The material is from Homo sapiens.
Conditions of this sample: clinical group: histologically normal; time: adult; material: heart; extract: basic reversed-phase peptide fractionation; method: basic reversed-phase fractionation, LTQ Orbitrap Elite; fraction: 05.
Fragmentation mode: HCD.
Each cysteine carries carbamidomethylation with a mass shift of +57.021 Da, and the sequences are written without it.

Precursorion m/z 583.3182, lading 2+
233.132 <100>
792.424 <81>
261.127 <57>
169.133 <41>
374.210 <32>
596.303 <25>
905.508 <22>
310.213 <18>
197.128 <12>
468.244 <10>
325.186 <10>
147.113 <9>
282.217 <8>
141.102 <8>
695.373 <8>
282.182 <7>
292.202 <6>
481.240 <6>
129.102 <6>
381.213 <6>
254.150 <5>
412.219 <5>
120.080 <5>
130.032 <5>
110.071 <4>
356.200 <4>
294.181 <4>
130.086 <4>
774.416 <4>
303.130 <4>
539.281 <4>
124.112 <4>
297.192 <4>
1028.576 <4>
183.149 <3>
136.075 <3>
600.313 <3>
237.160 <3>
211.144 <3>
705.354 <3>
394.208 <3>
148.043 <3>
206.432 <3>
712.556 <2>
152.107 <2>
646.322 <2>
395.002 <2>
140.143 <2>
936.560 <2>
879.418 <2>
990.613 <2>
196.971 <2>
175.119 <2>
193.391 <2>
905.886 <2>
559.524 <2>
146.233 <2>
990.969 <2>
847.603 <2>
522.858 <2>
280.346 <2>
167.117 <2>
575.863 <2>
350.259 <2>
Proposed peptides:
1. M[Oxidation]ILPVGASSFK	99%
Molecular formula: C53H88N12O15S | Theoretical neutral mass: 1164.6213 Da | Error: +0.5 ppm | Protein: Beta-enolase (ENO3, P13929) | Residues: 169-179 | Measured neutral mass: 1164.622 Da
Assigned peaks: 120.080 [Imm-F], 129.102 [y1-H2O], 130.086 [y1-NH3], 147.113 [y1], 183.149 [int(LP-CO)], 197.128 [b2-CH4SO], 211.144 [int(LP)], 233.132 [a2], 254.150 [int(PVG)], 261.127 [b2], 294.181 [y2], 303.130 [int(GASS)], 310.213 [b3-CH4SO], 325.186 [int(PVGA)], 356.200 [b3-H2O], 374.210 [b3], 381.213 [y3], 412.219 [int(PVGAS)], 468.244 [y4], 539.281 [y5], 596.303 [y6], 695.373 [y7], 774.416 [y8-H2O], 792.424 [y8], 905.508 [y9]